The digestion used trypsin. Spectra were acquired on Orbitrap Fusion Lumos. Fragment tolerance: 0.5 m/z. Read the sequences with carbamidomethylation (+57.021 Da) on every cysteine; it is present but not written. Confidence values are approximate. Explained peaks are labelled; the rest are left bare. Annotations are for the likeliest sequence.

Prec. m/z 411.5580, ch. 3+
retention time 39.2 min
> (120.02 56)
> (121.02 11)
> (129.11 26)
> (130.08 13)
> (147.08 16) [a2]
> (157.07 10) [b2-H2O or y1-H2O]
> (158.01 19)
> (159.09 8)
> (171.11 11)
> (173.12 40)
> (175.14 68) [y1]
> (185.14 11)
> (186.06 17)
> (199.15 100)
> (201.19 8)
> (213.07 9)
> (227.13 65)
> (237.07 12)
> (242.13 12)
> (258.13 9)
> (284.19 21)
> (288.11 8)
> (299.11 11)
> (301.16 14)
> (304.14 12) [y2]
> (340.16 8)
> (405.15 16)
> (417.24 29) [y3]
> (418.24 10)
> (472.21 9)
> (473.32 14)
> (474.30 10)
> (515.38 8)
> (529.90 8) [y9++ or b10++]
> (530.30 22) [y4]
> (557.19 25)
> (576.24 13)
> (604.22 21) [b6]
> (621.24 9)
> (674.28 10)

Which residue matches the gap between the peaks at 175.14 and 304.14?
The gap comes to 129.00. The residue that fits is glutamate (E), residue mass 129.04.

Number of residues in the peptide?
Number of residues: 11.

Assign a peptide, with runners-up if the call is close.
SSSRGEVLLER
ID confidence: 0.99